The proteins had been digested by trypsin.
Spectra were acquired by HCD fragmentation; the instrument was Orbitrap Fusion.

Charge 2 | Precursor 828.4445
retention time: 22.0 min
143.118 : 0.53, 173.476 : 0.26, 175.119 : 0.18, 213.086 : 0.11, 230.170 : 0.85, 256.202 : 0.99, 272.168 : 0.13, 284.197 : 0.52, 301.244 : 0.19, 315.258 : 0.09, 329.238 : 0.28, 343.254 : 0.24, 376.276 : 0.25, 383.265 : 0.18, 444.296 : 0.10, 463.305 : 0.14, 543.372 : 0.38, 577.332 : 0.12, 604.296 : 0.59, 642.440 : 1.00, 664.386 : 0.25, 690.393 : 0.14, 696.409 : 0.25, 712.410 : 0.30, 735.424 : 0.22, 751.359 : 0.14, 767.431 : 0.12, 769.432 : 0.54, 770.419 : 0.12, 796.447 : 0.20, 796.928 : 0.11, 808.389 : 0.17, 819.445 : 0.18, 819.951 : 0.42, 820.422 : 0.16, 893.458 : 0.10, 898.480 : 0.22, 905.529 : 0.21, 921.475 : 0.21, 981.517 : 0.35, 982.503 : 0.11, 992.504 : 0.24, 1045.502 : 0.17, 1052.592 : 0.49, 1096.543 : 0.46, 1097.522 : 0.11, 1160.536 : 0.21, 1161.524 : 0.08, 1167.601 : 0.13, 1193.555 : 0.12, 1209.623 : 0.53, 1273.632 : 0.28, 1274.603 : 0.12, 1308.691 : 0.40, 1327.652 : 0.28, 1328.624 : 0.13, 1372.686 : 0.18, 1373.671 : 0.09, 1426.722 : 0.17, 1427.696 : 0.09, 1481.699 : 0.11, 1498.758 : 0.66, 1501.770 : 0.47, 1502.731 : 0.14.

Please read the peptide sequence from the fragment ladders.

The precursor ion (m/z 828.4445, charge 2+) has a neutral mass of 1654.874 Da.

Reading the y ions from the C-terminus, with water plus a proton (19.018) as the start:
y1 376.276: +357.258 = K(+229.16)
y2 463.305: +87.029 = S
y4 664.386: +201.081 = a gap (could be N + S, in either order)
y5 735.424: +71.038 = A
y7 905.529: +170.105 = a gap (could be A + V, or G + L/I, in either order)
y8 1052.592: +147.063 = F
y9 1167.601: +115.009 = D
Intact peptide (MH+) less the final y ion: 488.28 = a gap (could be C(+57.02) + V, or M + Q, after taking off the terminal +229.16, in either order)

b series, read from the N-terminus, beginning at a proton (1.007):
b1 329.238: +328.231 = V with the terminal +229.16
b3 604.296: +275.058 = a gap (could be C(+57.02) + D, in either order)
b4 751.359: +147.063 = F
b5 808.389: +57.030 = G
b6 921.475: +113.086 = L/I
b7 992.504: +71.029 = A

From b 329.238, y 1167.601 and the neutral mass: 160.05 = C(+57.02)

Partial sequence: [+229.1629]-VC[+57.0215]DFGLA{201.081}SK[+229.1629]. Read L as L or I.

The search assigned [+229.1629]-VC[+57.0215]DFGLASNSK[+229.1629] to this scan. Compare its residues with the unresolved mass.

Gap 201.081 -> SN (201.075)
Its calculated mass is 1654.875 Da, and the precursor gives 1654.874.

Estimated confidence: confident
Matched peaks: intact tag (230.17); a_1 (301.24); b_1 (329.24); y_1 (376.28); y_2 (463.31); b_3 (604.30); y_4 (664.39); y_5 (735.42); b_4 (751.36); b_5 (808.39); precursor-H2O 2+ (819.45); y_7 (905.53); b_6 (921.48); b_7 (992.50); y_8 (1052.59); y_9 (1167.60); y_10 (1327.65)